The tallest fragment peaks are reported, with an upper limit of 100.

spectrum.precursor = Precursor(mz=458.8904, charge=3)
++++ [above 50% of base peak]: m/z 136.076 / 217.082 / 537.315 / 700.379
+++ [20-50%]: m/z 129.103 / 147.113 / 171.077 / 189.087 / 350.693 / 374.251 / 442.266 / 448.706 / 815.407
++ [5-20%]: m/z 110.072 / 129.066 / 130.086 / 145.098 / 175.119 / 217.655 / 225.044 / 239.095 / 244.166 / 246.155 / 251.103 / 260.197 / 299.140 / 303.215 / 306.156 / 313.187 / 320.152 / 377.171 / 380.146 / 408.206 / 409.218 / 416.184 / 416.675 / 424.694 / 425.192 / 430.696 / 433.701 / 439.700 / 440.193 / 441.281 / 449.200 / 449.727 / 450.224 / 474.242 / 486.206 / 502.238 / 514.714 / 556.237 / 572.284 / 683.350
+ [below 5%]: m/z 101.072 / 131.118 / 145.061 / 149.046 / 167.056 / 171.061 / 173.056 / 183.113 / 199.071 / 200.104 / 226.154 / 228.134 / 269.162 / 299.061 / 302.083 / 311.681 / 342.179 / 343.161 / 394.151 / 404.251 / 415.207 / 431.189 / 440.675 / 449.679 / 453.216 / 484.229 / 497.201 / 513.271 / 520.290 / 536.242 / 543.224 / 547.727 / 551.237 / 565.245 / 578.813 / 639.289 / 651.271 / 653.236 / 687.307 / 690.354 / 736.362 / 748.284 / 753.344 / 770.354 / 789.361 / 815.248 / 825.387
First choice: RGGSGSHNW[+31.9898]GTVK
Confidence: 0.40
Neutral mass: 1373.649 Da
Peak labels:
ion	m/z
immonium H	110.072
y_1-18	129.103
y_1-17	130.086
y_1	147.113
b_7^2	320.152
b_8^2	377.171
y_4	404.251
b_5	415.207
parent-17^3	453.216
a_6	474.242
b_6-18	484.229
b_9^2	486.206
b_6	502.238
b_10^2	514.714
b_11-18^2	556.237
b_11^2	565.245
b_7	639.289
y_6	736.362
b_8	753.344

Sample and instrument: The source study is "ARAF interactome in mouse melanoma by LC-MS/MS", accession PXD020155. This sample is of Mus musculus origin. Sample conditions: strain: NRAS-mutated mouse melanoma cells; material: cultured melanoma cells; medium: HAM F-12 with 10% fetal bovine serum; extract: anti-ARAF immunoprecipitation, on-bead tryptic digest. Digestion was done with trypsin. Instrument used: Q Exactive HF-X. Fragmentation used: HCD.